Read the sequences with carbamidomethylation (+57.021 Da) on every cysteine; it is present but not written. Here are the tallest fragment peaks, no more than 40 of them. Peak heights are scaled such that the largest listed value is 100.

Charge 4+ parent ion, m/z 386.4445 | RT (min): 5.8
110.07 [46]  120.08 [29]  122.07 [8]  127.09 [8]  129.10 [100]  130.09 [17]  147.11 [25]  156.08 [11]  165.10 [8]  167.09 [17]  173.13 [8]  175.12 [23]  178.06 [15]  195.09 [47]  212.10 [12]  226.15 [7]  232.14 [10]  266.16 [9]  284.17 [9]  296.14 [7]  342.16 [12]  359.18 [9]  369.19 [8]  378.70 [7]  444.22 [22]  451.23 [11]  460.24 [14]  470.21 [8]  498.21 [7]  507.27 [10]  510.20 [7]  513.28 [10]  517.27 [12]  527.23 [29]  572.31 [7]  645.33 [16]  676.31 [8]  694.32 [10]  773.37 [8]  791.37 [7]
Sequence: GHFQGPPKDHSAHK
Assignment confidence: 99%
Mods: none
Bonds covered: 8 of 13
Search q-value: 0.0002
Protein: Xin actin-binding repeat-containing protein 1 (XIRP1, Q702N8)
Location: 1572-1585
Observed mass: 1541.749 Da
Fragment assignments:
110.07 [46][immonium H]  120.08 [29][immonium F]  122.07 [8][none]  127.09 [8][none]  129.10 [100][y(1)-18]  130.09 [17][y(1)-17]  147.11 [25][y(1)]  156.08 [11][none]  165.10 [8][none]  167.09 [17][a(2)]  173.13 [8][none]  175.12 [23][none]  178.06 [15][none]  195.09 [47][b(2)]  212.10 [12][none]  226.15 [7][int. PK]  232.14 [10][none]  266.16 [9][y(2)-18]  284.17 [9][y(2)]  296.14 [7][int. HSA]  342.16 [12][b(3)]  359.18 [9][none]  369.19 [8][none]  378.70 [7][none]  444.22 [22][none]  451.23 [11][y(8)-18^2+]  460.24 [14][y(8)^2+]  470.21 [8][b(4)]  498.21 [7][none]  507.27 [10][none]  510.20 [7][b(5)-17]  513.28 [10][none]  517.27 [12][none]  527.23 [29][b(5)]  572.31 [7][none]  645.33 [16][none]  676.31 [8][y(6)-18]  694.32 [10][y(6)]  773.37 [8][none]  791.37 [7][none]

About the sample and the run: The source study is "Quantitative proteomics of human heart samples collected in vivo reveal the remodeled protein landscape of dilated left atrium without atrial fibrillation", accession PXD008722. Organism of origin: Homo sapiens. Recorded for this sample: material: right atrium biopsy; clinical group: mitral valve regurgitation; fraction: 9. The digest was prepared with trypsin. Run on Q Exactive, fragmented with HCD.